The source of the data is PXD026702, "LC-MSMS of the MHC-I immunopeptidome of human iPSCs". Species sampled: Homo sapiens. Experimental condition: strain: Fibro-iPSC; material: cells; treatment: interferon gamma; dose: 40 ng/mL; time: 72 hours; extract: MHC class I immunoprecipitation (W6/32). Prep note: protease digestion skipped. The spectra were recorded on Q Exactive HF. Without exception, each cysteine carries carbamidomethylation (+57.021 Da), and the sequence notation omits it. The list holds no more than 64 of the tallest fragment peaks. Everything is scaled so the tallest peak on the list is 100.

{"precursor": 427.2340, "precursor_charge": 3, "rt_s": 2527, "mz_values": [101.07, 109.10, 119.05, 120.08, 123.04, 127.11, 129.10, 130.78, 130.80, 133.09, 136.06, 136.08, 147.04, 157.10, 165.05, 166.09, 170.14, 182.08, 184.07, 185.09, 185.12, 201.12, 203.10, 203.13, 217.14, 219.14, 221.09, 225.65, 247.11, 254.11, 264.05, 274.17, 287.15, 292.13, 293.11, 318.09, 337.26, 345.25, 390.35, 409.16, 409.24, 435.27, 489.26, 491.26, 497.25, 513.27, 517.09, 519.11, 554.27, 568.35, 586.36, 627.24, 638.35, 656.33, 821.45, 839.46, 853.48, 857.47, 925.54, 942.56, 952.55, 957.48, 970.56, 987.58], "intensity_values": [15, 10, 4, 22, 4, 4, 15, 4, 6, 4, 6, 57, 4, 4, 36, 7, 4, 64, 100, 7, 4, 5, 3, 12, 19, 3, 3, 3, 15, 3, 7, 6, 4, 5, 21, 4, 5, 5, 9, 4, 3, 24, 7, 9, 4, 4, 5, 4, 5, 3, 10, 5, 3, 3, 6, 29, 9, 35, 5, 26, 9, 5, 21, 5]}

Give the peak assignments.
101.07 [Q immonium], 129.10 [b2 2+], 136.08 [Y immonium], 182.08 [y1], 292.13 [y2-H2O], 293.11 [y2-NH3], 513.27 [int(PSSLQ)], 568.35 [b5-H2O], 586.36 [b5], 839.46 [b8-H2O], 857.47 [b8], 942.56 [a9], 952.55 [b9-H2O], 970.56 [b9]

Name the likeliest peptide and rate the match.
KKLSEPSSLQY (secure)